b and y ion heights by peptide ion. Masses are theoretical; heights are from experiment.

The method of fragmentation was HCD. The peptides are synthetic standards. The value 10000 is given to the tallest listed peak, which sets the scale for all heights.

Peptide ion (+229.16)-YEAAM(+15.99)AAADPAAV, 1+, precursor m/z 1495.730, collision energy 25
1139.524 (10000) "b9"
953.460 (1899) "b7"
1024.497 (1899) "b8"
882.423 (1200) "b6"
1378.651 (1100) "b12"
811.386 (900) "b5"
1307.614 (700) "b11"
664.350 (600) "b4"
522.276 (500) "b2"
593.313 (500) "b3"
357.213 (200) "y4"
393.234 (200) "b1"
832.387 (100) "y9"
1236.577 (100) "b10"

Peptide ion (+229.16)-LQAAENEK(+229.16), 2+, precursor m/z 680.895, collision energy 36
343.254 (10000) "b1"
890.478 (7202) "y6"
1018.537 (7202) "y7"
376.276 (6899) "y1"
471.313 (6602) "b2"
742.430 (6602) "b5"
542.350 (6099) "b3"
819.441 (6099) "y5"
748.404 (5200) "y4"
613.387 (4600) "b4"
619.361 (2600) "y3"
985.515 (2500) "b7"
505.318 (2100) "y2"
856.473 (1801) "b6"

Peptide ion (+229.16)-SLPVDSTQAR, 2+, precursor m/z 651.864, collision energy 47
317.202 (10000) "b1"
430.286 (7002) "b2"
562.294 (6699) "y5"
175.119 (5098) "y1"
741.434 (2200) "b5"
873.442 (1500) "y8"
626.407 (1200) "b4"
246.156 (900) "y2"
677.321 (700) "y6"
374.215 (500) "y3"
527.339 (500) "b3"
828.466 (500) "b6"
475.262 (400) "y4"
776.390 (300) "y7"
986.527 (300) "y9"
929.514 (100) "b7"

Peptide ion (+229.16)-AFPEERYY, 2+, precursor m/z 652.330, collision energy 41
448.276 (10000) "b2"
301.207 (6699) "b1"
674.371 (4600) "b4"
630.288 (4399) "y4"
501.246 (2100) "y3"
856.384 (2100) "y6"
803.414 (2000) "b5"
345.145 (1200) "y2"
480.261 (1100) "b6 2+"
182.081 (900) "y1"
1003.452 (900) "y7"
545.328 (400) "b3"
759.331 (200) "y5"

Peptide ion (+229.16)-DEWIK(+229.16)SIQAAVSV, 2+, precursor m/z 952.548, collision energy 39
729.922 (10000) "b8 2+"
765.440 (6401) "b9 2+"
609.350 (4700) "b6 2+"
665.892 (3601) "b7 2+"
800.959 (3501) "b10 2+"
474.240 (2800) "b2"
660.319 (2400) "b3"
715.932 (2300) "y11 2+"
345.197 (2200) "b1"
773.403 (1700) "b4"
205.118 (700) "y2"
850.493 (500) "b11 2+"
1130.661 (400) "b5"
1217.693 (300) "b6"
118.086 (200) "y1"
1330.777 (200) "b7"
1458.836 (200) "b8"
1529.873 (100) "b9"

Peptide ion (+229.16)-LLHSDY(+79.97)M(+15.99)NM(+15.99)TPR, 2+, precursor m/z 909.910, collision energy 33
343.254 (10000) "b1"
456.338 (9600) "b2"
272.172 (5898) "y2"
795.456 (4700) "b5"
593.397 (4399) "b3"
373.219 (1500) "y3"
175.119 (1100) "y1"
680.429 (1100) "b4"
1024.363 (900) "y7"
1226.422 (800) "y9"
1363.481 (800) "y10"
520.255 (500) "y4"
682.244 (500) "y10 2+"
634.298 (400) "y5"
723.803 (400) "b9 2+"
738.786 (400) "y11 2+"
1476.565 (400) "y11"
781.333 (300) "y6"
1038.486 (300) "b6"
1139.390 (300) "y8"
774.327 (200) "b10 2+"

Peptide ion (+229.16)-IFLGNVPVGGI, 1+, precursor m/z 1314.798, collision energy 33
774.471 (10000) "b5"
873.540 (7300) "b6"
490.323 (2300) "b2"
603.407 (2200) "b3"
343.254 (1899) "b1"
442.266 (1700) "y5"
660.428 (1600) "b4"
1069.661 (700) "b8"
541.334 (300) "y6"
1126.682 (300) "b9"
970.592 (200) "b7"
1183.704 (200) "b10"

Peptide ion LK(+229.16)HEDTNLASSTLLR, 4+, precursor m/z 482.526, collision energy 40
534.288 (10000) "b7 2+"
676.399 (8970) "y6"
175.119 (8086) "y1"
426.742 (6323) "b5 2+"
471.349 (4854) "b2"
304.708 (4119) "b3 2+"
369.229 (3823) "b4 2+"
477.266 (2793) "b6 2+"
401.287 (2646) "y3"
502.335 (2646) "y4"
589.367 (2646) "y5"
590.830 (2500) "b8 2+"
288.203 (2354) "y2"
747.436 (1323) "y7"
605.337 (1177) "y14 3+"
608.408 (1177) "b3"